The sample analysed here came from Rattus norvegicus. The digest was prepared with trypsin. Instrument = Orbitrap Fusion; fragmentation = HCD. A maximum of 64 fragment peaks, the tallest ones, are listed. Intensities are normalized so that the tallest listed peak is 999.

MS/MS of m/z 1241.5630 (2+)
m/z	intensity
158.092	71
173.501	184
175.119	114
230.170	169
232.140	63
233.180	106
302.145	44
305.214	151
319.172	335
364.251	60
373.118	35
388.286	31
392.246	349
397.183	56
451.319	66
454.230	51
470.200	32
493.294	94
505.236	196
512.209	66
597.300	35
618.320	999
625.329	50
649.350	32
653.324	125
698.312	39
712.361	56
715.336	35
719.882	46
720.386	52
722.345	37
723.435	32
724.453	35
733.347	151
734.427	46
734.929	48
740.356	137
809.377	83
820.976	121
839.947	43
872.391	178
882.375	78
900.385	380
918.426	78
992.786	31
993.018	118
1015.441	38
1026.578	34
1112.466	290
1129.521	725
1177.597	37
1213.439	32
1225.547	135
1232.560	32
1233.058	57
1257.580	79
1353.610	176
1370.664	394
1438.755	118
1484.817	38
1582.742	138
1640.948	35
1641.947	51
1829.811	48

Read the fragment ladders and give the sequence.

With m/z 1241.5630 and charge 2+, the precursor has a neutral mass of 2481.111 Da.

The y series goes from the C-terminus, and its starting value is water plus a proton (19.018):
y1 175.119: +156.101 = R
y2 232.140: +57.021 = G
y3 319.172: +87.032 = S
y? 505.236: +186.064 = maybe W, or A + D, or E + G; order not shown
y? 618.320: +113.084 = L/I
y? 733.347: +115.027 = D
y? 918.426: +185.079 = maybe A + N, or G + Q; order not shown
y? 1129.521: +211.095 = maybe N + P; order not shown
y? 1257.580: +128.059 = Q
y? 1370.664: +113.084 = L/I
y? 1582.742: +212.078 = maybe D + P; order not shown
y? 1829.811: +247.069 = maybe C(+57.02) + S; order not shown
Going from the last y ion to the whole peptide (MH+): 652.31 = a stretch of undetermined residues

b ions, from the N-terminus, starting at a proton (1.007):
b1 392.246: +391.239 = S with the terminal +304.21
b2 493.294: +101.048 = T
b3 653.324: +160.030 = C(+57.02)
b4 740.356: +87.032 = S
b5 900.385: +160.029 = C(+57.02)
b7 1112.466: +212.081 = maybe D + P; order not shown
b8 1225.547: +113.081 = L/I
b9 1353.610: +128.063 = Q

What the steps support is (+304.21)-STC(+57.02)SC(+57.02)[gap 212.081]LQ[gap 211.095][gap 185.079]DL[gap 186.064]SGR; they leave the rest open. Any L could be I.

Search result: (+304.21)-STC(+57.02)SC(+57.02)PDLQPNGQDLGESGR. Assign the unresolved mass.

212.081: PD, 212.080 by calculation
211.095: PN, 211.096 by calculation
185.079: GQ, 185.080 by calculation
186.064: GE, 186.064 by calculation
Total: 2481.118 Da calculated, 2481.111 Da from the precursor.

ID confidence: 99%
Annotated peaks:
mz,ion
618.320,y6
1129.521,y11
1370.664,y13
900.385,b5
392.246,b1
319.172,y3
1112.466,b7
505.236,y5
872.391,a5
1353.610,b9
305.214,intact tag
733.347,y7
1582.742,y15
740.356,b4
1225.547,b8
653.324,b3
175.119,y1
493.294,b2
1257.580,y12
918.426,y9
882.375,b5-H2O
158.092,y1-NH3
512.209,int(PNGQD)
232.140,y2
364.251,a1
1233.058,precursor-NH3^2
712.361,a4
397.183,int(QPNG)
454.230,int(PDLQ)
625.329,a3
1829.811,y17
302.145,y3-NH3
1015.441,y10-NH3
722.345,b4-H2O
373.118,int(C(+57.02)PD)
715.336,y7-H2O
1232.560,precursor-H2O^2